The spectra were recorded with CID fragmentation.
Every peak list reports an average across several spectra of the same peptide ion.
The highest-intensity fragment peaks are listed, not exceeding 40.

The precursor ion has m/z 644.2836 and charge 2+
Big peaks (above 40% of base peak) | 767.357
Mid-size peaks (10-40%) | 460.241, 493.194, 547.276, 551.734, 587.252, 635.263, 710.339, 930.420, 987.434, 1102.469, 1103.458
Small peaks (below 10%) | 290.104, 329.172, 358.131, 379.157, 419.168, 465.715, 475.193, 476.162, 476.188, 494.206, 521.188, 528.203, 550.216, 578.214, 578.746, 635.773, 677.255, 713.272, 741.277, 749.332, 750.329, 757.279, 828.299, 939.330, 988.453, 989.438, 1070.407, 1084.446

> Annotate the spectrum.
y4 (460.241), y5 +S (547.276), y6 +Y (710.339), y7 +G (767.357), y8 +Y (930.420), y8++ (465.715), y9 +G (987.434), y10 +N[Deamidated] (1102.469), y10++ (551.734), y11++ +A (587.252), b5 (358.131), b6 +Y (521.188), b7 +G (578.214), b8 +Y (741.277), b9 +S (828.299), b11 +NQ (1070.407), y3-NH3 (329.172), y7-H2O (749.332), y7-NH3 (750.329), y10-H2O (1084.446), y11-NH3++ (578.746), a6 (493.194), a7 (550.216), a8 (713.272), parent-H2O++ (635.263), parent-NH3++ (635.773), a6 iso1 (494.206), y9 iso1 (988.453), y10 iso1 (1103.458)

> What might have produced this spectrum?
GGAN[Deamidated]GYGYSNQAK
Confidence: near certain

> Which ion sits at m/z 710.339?
At m/z 710.339 the ion is y6, which denotes the last 6 residues (YSNQAK), charge 1+.

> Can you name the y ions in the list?
y4, y5, y6, y7, y8, y9, y10 and y11.